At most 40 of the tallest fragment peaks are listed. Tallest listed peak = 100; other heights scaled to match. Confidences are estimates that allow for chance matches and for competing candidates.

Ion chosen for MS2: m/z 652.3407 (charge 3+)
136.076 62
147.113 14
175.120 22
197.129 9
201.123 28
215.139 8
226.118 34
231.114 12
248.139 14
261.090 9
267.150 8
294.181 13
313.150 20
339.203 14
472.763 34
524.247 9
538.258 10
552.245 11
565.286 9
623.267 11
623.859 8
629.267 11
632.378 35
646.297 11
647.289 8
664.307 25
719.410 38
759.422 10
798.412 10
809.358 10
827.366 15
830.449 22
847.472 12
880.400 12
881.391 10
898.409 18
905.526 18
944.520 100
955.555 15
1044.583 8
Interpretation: QFPGSFYALPQSPQLFK
Conf.: 0.99
PTMs: none; Molecular formula: C95H135N21O24; Precursor mass error: +0.7 ppm; Bonds covered: 9 of 16; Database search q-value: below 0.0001; Observed mass: 1954.000 Da
Fragment annotation:
136.076,immonium Y
147.113,y(1)
226.118,int PQ
248.139,a(2)
294.181,y(2)
313.150,int PQS
339.203,int LPQ
472.763,y(8)(2+)
538.258,int PQSPQ
552.245,int PGSFY
632.378,y(5)
646.297,b(6)-H2O
647.289,b(6)-NH3
664.307,b(6)
719.410,y(6)
809.358,b(7)-H2O
827.366,b(7)
847.472,y(7)
880.400,b(8)-H2O
881.391,b(8)-NH3
898.409,b(8)
944.520,y(8)

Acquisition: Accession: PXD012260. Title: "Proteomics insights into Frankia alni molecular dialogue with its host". Sampled organism(s): Frankia alni ACN14a. The digestion used trypsin. Spectra were acquired on Q Exactive.